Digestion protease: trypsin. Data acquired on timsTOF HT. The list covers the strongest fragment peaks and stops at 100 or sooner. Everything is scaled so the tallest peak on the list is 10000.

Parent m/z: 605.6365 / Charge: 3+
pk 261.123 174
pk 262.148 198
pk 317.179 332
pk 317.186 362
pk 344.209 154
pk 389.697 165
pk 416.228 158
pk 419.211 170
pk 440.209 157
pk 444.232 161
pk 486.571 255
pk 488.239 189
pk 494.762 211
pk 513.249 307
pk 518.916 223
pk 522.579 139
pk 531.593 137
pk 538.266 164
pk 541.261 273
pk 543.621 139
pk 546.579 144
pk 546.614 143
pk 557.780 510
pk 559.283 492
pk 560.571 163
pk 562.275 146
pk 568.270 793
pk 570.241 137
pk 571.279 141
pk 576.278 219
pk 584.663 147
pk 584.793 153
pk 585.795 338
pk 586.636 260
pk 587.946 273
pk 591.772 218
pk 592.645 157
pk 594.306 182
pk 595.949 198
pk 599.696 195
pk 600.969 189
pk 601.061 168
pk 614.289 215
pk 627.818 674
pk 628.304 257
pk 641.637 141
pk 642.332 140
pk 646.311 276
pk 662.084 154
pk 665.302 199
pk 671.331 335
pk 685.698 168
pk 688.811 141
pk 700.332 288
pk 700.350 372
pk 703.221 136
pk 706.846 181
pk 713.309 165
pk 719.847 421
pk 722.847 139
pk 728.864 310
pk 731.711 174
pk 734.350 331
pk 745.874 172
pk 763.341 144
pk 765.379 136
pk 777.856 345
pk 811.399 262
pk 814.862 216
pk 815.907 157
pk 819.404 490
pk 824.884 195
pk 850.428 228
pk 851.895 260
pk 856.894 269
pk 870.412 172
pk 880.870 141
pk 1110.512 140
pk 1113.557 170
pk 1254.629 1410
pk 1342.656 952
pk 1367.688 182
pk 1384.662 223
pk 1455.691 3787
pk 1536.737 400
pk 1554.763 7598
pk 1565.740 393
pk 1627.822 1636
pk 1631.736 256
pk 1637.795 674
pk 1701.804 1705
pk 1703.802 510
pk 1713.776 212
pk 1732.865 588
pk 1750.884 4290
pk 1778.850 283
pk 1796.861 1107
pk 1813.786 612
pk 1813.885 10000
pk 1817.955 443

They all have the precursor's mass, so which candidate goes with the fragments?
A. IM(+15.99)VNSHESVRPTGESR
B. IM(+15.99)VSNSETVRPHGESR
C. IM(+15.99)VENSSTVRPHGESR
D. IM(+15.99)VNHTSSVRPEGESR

Which one? A, IM(+15.99)VNSHESVRPTGESR.

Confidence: secure, 99%
Fragment matches:
  1554.763 y14
  1455.691 y13
  1701.804 y15
  1254.629 y11
  627.818 y11++
  1637.795 y15-CH4SO
  559.283 y10++
  719.847 y13-NH3++
  1536.737 b14-NH3
  671.331 y12++
  646.311 y6
  628.304 y6-H2O
  576.278 b10-H2O++
  494.762 y9++
  262.148 y2
  1367.688 b12
  261.123 b2